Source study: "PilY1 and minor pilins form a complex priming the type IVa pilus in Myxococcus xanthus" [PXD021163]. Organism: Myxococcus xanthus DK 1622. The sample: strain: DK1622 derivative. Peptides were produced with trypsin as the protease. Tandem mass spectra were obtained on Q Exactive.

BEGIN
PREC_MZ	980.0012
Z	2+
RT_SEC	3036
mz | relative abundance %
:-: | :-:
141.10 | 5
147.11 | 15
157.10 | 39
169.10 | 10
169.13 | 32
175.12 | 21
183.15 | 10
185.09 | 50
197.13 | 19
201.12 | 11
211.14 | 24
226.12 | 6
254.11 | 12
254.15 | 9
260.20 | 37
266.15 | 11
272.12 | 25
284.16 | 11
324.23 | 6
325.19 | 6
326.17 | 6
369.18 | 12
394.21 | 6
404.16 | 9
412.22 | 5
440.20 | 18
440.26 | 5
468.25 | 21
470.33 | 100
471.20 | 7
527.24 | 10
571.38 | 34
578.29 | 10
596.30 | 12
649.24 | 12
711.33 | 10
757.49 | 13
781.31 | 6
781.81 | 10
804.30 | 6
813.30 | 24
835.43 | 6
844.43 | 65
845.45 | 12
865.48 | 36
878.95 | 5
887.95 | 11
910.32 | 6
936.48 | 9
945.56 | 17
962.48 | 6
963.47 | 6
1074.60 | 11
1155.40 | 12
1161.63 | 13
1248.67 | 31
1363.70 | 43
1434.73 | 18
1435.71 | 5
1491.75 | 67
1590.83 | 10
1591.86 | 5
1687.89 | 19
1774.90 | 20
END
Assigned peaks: 147.11: y1, 157.10: a2, 169.13: int(PV-CO), 183.15: int(PI-CO), 185.09: b2, 197.13: int(PV), 201.12: int(VT), 211.14: int(PI), 254.11: b3-H2O, 254.15: int(PVG), 260.20: y2, 266.15: int(SPV-H2O), 272.12: b3, 284.16: int(SPV), 324.23: int(PII), 325.19: int(PVGA), 369.18: b4, 468.25: b5, 470.33: y4, 527.24: int(PVGADS), 571.38: y5, 578.29: b7-H2O, 596.30: b7, 711.33: b8, 757.49: y7, 835.43: y17-H2O++, 844.43: y17++, 878.95: y18-H2O++, 887.95: y18++, 936.48: y19++, 945.56: y9, 1074.60: y10, 1161.63: y11, 1248.67: y12, 1363.70: y13, 1434.73: y14, 1491.75: y15, 1590.83: y16, 1687.89: y17, 1774.90: y18
Top hit: SPSPVGADSSETSSVTPIIK
P(correct): 99%
Formula: C83H139N21O33
Calculated mass: 1957.9844 Da
Precursor mass error: +1.8 ppm
Intensity explained: 79%
Backbone bonds with an ion: 16 of 19
From protein: Glycosyl transferase, group 1 (MXAN_2992, Q1D822)
Location: 638-657
Species: Myxococcus xanthus
Stretches of unproven order: T12-S13, S14-V15, P17-I18